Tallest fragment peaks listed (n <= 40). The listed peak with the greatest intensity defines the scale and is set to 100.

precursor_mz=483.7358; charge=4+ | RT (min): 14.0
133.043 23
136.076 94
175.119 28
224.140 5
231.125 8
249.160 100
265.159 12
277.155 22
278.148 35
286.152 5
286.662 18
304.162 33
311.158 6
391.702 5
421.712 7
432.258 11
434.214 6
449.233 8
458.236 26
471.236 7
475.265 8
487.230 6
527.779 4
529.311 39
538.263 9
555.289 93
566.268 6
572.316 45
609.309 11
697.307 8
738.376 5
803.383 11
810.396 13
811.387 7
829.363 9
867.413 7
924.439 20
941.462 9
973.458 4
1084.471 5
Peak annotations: 175.119 y1 +R, 304.162 y2 +E, 475.265 y3 +K[+43.0058], 572.316 y4 +P, 286.662 y4(2+), 277.155 b2 +YI, 421.712 b7(2+), 973.458 b8 +M, 487.230 b8(2+), 286.152 y2-H2O, 458.236 y3-NH3, 555.289 y4-NH3, 278.148 y4-NH3(2+), 829.363 y7-NH3, 941.462 y8-H2O, 471.236 y8-H2O(2+), 249.160 a2, 133.043 imm(C(cam)), 136.076 imm(Y)
Call: YIADKHNMLGGC[+57.0215]PK[+43.0058]ER (tentative, 40%)

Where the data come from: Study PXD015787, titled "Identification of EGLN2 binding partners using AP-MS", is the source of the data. Sample source (organism): Homo sapiens. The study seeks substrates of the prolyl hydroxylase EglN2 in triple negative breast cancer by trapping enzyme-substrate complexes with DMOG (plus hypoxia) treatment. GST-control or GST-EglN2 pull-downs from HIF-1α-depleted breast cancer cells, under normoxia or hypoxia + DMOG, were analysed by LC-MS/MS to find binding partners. Sample conditions: material: cell lysate GST pull-down; extract: GST affinity purification, tryptic peptides. Proteins were cut into peptides with trypsin. Mass spectrometer Q Exactive, fragmentation HCD.